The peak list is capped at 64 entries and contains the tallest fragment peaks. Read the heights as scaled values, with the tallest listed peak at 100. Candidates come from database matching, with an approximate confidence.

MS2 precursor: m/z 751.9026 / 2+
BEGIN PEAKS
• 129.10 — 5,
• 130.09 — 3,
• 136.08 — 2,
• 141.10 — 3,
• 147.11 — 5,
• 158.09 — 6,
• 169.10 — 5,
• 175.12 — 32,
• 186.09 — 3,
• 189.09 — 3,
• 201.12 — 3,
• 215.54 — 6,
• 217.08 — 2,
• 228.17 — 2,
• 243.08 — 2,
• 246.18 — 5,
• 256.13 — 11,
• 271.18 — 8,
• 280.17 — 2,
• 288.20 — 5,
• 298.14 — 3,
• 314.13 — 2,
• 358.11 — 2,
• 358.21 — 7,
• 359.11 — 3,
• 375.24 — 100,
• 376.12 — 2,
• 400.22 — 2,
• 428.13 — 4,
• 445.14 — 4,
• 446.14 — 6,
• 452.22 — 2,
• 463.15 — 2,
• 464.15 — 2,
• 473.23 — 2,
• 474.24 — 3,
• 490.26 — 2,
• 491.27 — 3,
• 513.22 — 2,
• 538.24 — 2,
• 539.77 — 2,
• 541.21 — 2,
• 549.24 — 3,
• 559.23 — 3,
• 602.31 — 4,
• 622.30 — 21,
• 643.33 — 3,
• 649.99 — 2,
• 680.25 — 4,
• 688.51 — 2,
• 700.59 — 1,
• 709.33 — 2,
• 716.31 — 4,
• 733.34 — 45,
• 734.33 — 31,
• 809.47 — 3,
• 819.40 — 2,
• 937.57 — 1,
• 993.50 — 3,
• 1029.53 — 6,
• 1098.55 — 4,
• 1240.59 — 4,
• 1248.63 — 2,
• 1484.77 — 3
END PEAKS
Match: ANADGHKITYSVVK [fair]
Identified fragments:
BEGIN PEAKS
• 129.10 — 5 = y1-H2O,
• 130.09 — 3 = y1-NH3,
• 136.08 — 2 = Y immonium,
• 141.10 — 3 = none,
• 147.11 — 5 = y1,
• 158.09 — 6 = a2,
• 169.10 — 5 = none,
• 175.12 — 32 = none,
• 186.09 — 3 = b2,
• 189.09 — 3 = none,
• 201.12 — 3 = none,
• 215.54 — 6 = none,
• 217.08 — 2 = none,
• 228.17 — 2 = y2-H2O,
• 243.08 — 2 = none,
• 246.18 — 5 = y2,
• 256.13 — 11 = none,
• 271.18 — 8 = none,
• 280.17 — 2 = none,
• 288.20 — 5 = none,
• 298.14 — 3 = none,
• 314.13 — 2 = none,
• 358.11 — 2 = none,
• 358.21 — 7 = none,
• 359.11 — 3 = none,
• 375.24 — 100 = none,
• 376.12 — 2 = none,
• 400.22 — 2 = none,
• 428.13 — 4 = none,
• 445.14 — 4 = none,
• 446.14 — 6 = none,
• 452.22 — 2 = none,
• 463.15 — 2 = none,
• 464.15 — 2 = none,
• 473.23 — 2 = none,
• 474.24 — 3 = none,
• 490.26 — 2 = none,
• 491.27 — 3 = none,
• 513.22 — 2 = none,
• 538.24 — 2 = none,
• 539.77 — 2 = none,
• 541.21 — 2 = none,
• 549.24 — 3 = none,
• 559.23 — 3 = none,
• 602.31 — 4 = none,
• 622.30 — 21 = none,
• 643.33 — 3 = none,
• 649.99 — 2 = none,
• 680.25 — 4 = none,
• 688.51 — 2 = none,
• 700.59 — 1 = none,
• 709.33 — 2 = none,
• 716.31 — 4 = none,
• 733.34 — 45 = none,
• 734.33 — 31 = none,
• 809.47 — 3 = y7,
• 819.40 — 2 = none,
• 937.57 — 1 = y8,
• 993.50 — 3 = none,
• 1029.53 — 6 = none,
• 1098.55 — 4 = none,
• 1240.59 — 4 = b12-NH3,
• 1248.63 — 2 = none,
• 1484.77 — 3 = none
END PEAKS

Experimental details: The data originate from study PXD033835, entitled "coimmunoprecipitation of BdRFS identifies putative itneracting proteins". Origin (species): Brachypodium distachyon. Sample conditions: material: leaf; health: healthy; extract: co-immunoprecipitation eluate, in-gel trypsin digest. Digestion protease: trypsin. MS used: Q Exactive HF. Peaks come from MaxQuant's processed lists, in which most multiply charged fragments are given as 1+.